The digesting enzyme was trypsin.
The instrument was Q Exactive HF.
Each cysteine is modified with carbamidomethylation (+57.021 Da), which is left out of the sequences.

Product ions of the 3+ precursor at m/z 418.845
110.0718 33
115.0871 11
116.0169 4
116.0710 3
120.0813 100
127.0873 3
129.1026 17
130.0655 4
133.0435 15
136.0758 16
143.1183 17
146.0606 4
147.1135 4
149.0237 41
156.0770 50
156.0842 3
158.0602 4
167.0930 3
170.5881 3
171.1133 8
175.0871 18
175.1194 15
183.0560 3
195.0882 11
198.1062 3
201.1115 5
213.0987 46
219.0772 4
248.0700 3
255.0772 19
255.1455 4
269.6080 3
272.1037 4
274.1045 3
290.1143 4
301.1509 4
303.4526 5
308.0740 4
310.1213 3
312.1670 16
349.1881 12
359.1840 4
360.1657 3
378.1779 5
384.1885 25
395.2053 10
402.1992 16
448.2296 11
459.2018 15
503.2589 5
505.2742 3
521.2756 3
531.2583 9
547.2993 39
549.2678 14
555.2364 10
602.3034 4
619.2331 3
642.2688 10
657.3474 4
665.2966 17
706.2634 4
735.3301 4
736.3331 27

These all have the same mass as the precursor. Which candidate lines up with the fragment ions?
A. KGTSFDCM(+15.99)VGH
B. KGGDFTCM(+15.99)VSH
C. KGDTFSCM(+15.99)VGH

Answer: C

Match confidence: near certain
Assignments: 110.0718 is imm. H, 120.0813 is imm. F, 133.0435 is imm. C(cam), 156.0770 is y1, 195.0882 is y2-H2O, 213.0987 is y2, 248.0700 is int(SC), 274.1045 is int(GDT), 301.1509 is b3, 308.0740 is int(CM(+15.99)), 310.1213 is y5 2+, 312.1670 is y3, 384.1885 is b4-H2O, 395.2053 is y4-CH4SO, 402.1992 is b4, 459.2018 is y4, 521.2756 is a5, 531.2583 is b5-H2O, 549.2678 is b5, 555.2364 is y5-CH4SO, 619.2331 is y5, 642.2688 is y6-CH4SO, 706.2634 is y6